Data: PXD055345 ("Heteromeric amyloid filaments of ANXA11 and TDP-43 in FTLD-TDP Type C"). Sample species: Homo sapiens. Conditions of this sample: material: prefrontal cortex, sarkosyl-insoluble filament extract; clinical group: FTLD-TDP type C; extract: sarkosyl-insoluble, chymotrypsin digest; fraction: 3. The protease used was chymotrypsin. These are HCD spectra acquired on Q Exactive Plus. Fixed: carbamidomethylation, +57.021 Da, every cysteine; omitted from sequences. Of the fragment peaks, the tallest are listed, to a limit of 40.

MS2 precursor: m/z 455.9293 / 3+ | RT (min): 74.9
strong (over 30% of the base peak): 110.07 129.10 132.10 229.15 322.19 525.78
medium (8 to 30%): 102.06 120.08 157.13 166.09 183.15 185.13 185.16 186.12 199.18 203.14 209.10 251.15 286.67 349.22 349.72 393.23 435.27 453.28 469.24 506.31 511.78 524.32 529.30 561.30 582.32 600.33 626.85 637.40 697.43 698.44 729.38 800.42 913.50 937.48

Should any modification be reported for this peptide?
No, there is none to report.

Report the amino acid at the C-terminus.
Residue: leucine or isoleucine (L/I).

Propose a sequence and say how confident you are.
LGKTEAEIAHIAL
Reliability: 99%

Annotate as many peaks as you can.
imm E 102.06, imm H 110.07, y1+ 132.10, y2-H2O+ 185.13, y2+ 203.14, int(IAH) 322.19, int(AHIA) 393.23, y4-H2O+ 435.27, y4+ 453.28, y5+ 524.32, b10++ 525.78, b5+ 529.30, b11++ 582.32, y12++ 626.85, y6+ 637.40, b7+ 729.38, b9+ 913.50

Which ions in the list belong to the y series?
y1, y2, y4, y5, y6 and y12.

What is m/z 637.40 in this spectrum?
m/z 637.40, ion y6+, the last 6 residues (IAHIAL), charge 1+.

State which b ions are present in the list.
b5, b7, b9, b10 and b11.

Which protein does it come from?
Flotillin-1 (FLOT1, O75955), residues 89 to 101.